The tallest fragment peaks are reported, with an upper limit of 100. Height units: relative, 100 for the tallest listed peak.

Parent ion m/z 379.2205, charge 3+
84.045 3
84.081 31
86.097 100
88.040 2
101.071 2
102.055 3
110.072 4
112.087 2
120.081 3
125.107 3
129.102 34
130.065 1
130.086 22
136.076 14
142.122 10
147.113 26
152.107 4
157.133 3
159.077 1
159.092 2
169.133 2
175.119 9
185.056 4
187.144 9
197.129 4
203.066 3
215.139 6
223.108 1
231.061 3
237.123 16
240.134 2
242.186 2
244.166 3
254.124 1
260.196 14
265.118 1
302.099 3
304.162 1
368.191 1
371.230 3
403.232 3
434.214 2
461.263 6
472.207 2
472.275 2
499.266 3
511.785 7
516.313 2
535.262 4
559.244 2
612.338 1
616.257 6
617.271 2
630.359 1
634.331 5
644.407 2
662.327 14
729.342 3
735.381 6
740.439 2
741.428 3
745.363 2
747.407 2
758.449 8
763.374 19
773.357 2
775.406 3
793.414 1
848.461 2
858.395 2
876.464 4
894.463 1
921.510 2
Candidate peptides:
- LTYNRVELK (firm, 99%)
Calculated mass: 1134.6397 Da
Precursor error: -0.0 ppm
Matched intensity: 69%
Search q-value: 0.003
Taxon: Dreissena polymorpha
Neutral mass: 1134.640 Da
Residues whose order the peaks leave open: R5-V6
Peak identities: 84.045 (Imm-E-H2O); 84.081 (Imm-K-NH3); 86.097 (Imm-L/I); 102.055 (Imm-E); 112.087 (Imm-R-NH3); 129.102 (y1-H2O); 130.086 (y1-NH3); 136.076 (Imm-Y); 147.113 (y1); 187.144 (a2); 197.129 (b2-H2O); 215.139 (b2); 237.123 (internal TY-CO); 242.186 (y2-H2O); 260.196 (y2); 265.118 (internal TY); 371.230 (y3-H2O); 434.214 (internal YNR); 461.263 (y7^2+); 511.785 (y8^2+); 535.262 (internal TYNR); 644.407 (y5); 740.439 (y6-H2O); 741.428 (y6-NH3); 747.407 (b6); 758.449 (y6); 848.461 (a7); 876.464 (b7); 921.510 (y7)

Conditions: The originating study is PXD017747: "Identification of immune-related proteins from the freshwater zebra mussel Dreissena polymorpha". Source organism: Dreissena polymorpha. Enzymatic digestion was performed using trypsin. Mass spectrometer used: Q Exactive HF.